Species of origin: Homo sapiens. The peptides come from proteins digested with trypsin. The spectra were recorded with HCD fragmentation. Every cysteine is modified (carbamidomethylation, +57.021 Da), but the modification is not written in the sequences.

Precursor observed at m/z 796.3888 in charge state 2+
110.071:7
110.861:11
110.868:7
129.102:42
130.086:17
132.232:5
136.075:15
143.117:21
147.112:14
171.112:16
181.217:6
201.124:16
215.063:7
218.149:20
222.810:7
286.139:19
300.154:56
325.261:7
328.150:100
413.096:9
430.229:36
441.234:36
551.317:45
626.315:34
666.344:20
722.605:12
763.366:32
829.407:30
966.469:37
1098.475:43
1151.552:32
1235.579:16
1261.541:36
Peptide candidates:
* [Acetyl]-GDLLNAHYDGYLAK	0.99
Mods: acetylation on the N-terminus
Molecular formula: C72H106N18O23
Monoisotopic mass: 1590.7678 Da
Share of listed intensity explained: 79%
Cleavages seen: 11 of 13
Species: Homo sapiens
Neutral mass: 1590.763 Da
Order taken from the database: G1-D2, N5-A6
Marked peaks: 110.07 immonium H | 129.10 y1-H2O | 130.09 y1-NH3 | 136.08 immonium Y | 147.11 y1 | 201.12 y2-NH3 | 215.06 b2 | 218.15 y2 | 300.15 a3 | 328.15 b3 | 441.23 b4 | 551.32 y5 | 626.32 b6 | 666.34 y6 | 763.37 b7 | 829.41 y7 | 966.47 y8 | 1098.48 b10 | 1151.55 y10 | 1261.54 b11